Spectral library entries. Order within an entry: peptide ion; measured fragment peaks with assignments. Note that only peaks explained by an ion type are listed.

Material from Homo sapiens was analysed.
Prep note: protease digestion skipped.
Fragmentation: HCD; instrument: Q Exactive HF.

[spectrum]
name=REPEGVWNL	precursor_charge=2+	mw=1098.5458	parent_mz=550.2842
m/z (Th)	I(rel)	assignment
84.045	86	Imm-E-H2O
86.097	999	Imm-L/I
87.056	178	Imm-N
102.056	99	Imm-E
132.102	318	y1
159.092	692	Imm-W
228.135	52	y2-H2O
229.119	220	y2-NH3
246.146	198	y2
286.155	71	b2
301.130	153	int(WN)
415.199	95	y3-NH3
427.714	67	b7++
512.249	63	b4
569.270	217	b5
640.343	348	a6
650.329	33	b6-H2O
668.338	754	b6
826.422	164	a7
854.418	196	b7
968.460	83	b8
How sure: almost certain

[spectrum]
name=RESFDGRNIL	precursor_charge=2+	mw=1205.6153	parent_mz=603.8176
m/z (Th)	I(rel)	assignment
84.045	151	Imm-E-H2O
86.097	965	Imm-L/I
87.056	95	Imm-N
102.056	86	Imm-E
112.088	91	Imm-R-NH3
120.081	170	Imm-F
132.102	179	y1
269.125	164	b2-NH3
286.152	107	b2
424.705	255	b7++
473.210	243	b8-NH3++
481.727	278	b8++
538.268	168	b9++
572.354	849	y5
594.812	201	parent-H2O++
595.304	999	parent-NH3++
618.252	121	b5-NH3
635.281	812	b5
831.374	93	b7-NH3
921.480	106	y8
945.421	176	b8-NH3
1050.526	95	y9
How sure: almost certain

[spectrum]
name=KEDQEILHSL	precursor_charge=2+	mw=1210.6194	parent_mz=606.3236
m/z (Th)	I(rel)	assignment
84.045	123	Imm-E-H2O
84.082	839	Imm-K-NH3
86.097	473	Imm-L/I
101.072	60	Imm-Q
101.108	67	a1
102.056	61	Imm-E
110.072	999	Imm-H
132.103	78	y1
215.139	28	int(EI-CO)
219.135	127	y2
225.099	89	int(HS)
240.135	130	b2-H2O
241.119	35	b2-NH3
243.134	27	int(EI)
251.151	65	int(LH)
258.146	53	b2
338.183	137	y3-H2O
356.194	245	y3
373.138	42	int(EDQ)
373.173	58	b3
451.268	46	y4-H2O
469.280	51	y4
486.220	25	int(DQEI)
488.740	27	b8-NH3++
497.256	166	b8++
531.767	54	b9-H2O++
532.258	36	b9-NH3++
540.773	122	b9++
597.314	159	parent-H2O++
630.274	33	b5
726.330	36	b6-NH3
743.358	88	b6
828.448	32	a7
856.444	290	b7
936.483	25	y8-H2O
954.495	59	y8
993.503	36	b8
1065.517	28	y9-H2O
1083.537	44	y9
How sure: highly likely